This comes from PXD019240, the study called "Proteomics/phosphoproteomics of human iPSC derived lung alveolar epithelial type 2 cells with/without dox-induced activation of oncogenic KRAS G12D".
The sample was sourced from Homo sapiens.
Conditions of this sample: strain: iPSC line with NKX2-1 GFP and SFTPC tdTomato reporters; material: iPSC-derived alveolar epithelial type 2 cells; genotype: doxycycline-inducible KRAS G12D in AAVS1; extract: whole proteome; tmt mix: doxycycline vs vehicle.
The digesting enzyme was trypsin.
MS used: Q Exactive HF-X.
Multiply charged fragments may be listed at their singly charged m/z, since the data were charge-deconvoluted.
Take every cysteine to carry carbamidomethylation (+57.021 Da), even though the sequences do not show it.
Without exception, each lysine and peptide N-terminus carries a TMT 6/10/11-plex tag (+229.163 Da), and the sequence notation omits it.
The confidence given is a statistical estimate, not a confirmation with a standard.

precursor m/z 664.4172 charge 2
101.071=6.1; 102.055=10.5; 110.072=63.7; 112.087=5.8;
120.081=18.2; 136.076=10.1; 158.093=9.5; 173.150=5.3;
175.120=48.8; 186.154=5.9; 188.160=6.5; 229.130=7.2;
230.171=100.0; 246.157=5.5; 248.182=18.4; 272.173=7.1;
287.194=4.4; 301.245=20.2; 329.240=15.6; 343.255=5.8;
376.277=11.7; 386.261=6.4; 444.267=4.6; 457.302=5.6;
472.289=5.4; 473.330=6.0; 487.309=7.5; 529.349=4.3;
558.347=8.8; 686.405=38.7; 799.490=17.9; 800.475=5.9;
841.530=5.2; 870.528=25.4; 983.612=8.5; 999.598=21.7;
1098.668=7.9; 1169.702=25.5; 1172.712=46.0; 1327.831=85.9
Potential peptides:
- VGTAQLALVAR: 99%
Precursor mass error: +0.9 ppm
Explained intensity: 62%
Bonds covered: 10 of 10
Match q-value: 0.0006
Protein's organism: Homo sapiens
Observed mass: 1326.820 Da
Order not shown by the fragments: none
Assigned peaks:
175.120 y1
246.157 y2
529.349 y5
841.530 y8
999.598 y10
329.240 b1
386.261 b2
487.309 b3
558.347 b4
686.405 b5
799.490 b6
870.528 b7
983.612 b8
158.093 y1-NH3
229.130 y2-NH3
301.245 a1
1327.831 p
101.071 immonium Q
112.087 immonium R-NH3
230.171 cleaved tag